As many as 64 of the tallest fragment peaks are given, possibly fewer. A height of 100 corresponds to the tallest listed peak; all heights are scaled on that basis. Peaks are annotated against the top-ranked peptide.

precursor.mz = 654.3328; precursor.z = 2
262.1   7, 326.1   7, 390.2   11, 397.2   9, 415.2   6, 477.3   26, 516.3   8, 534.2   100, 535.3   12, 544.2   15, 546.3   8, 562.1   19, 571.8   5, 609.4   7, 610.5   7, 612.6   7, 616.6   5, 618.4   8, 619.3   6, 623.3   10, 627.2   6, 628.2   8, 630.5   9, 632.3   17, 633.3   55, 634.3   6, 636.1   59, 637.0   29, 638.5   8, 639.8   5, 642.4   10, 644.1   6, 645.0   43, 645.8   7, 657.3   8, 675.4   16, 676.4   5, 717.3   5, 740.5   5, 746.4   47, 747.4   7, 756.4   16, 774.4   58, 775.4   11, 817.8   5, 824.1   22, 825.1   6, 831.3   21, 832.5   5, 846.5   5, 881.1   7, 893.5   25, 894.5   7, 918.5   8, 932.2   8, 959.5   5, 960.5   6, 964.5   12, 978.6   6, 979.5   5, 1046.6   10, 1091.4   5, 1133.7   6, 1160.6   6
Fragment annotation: {"534.2": "y5", "774.4": "b7", "633.3": "y6", "746.4": "y7", "645.0": "precursor-H2O++", "477.3": "y4", "893.5": "y8", "831.3": "b8", "562.1": "b5", "675.4": "b6", "756.4": "b7-H2O", "544.2": "b5-H2O", "964.5": "y9", "535.3": "y5 isotope", "390.2": "y3", "775.4": "b7 isotope", "1046.6": "b10 or y10-NH3", "397.2": "b4-H2O", "516.3": "y5-H2O", "657.3": "b6-H2O", "918.5": "b9", "262.1": "y2", "747.4": "y7 isotope", "894.5": "y8 isotope", "326.1": "b3-H2O", "1160.6": "y11-H2O", "634.3": "y6 isotope", "415.2": "b4", "676.4": "b6 isotope", "832.5": "b8 isotope"}
Sequence: EDVAFLVGSQSR, probability 0.99
Mods: none
Chemical formula: C56H90N16O20
Theoretical neutral mass: 1306.6517 Da
Error: -0.5 ppm
Explained intensity: 65%
Backbone bonds with an ion: 8 of 11
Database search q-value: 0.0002
Precursor neutral mass: 1306.651 Da
Residues the ladder does not order: E1-V3, S11-R12

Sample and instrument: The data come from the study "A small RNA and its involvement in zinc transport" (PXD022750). Origin (species): Haloferax volcanii. Recorded for this sample: strain: H66; genotype: wild type; material: cells; extract: cytosolic fraction; medium: Hv-Ca medium with uracil; time: exponential phase (OD650 0.6-0.74). The proteins were cleaved with trypsin. Instrument used: LTQ Orbitrap Velos. Fragmentation used: CID. Fragment m/z values are accurate only to about 0.5.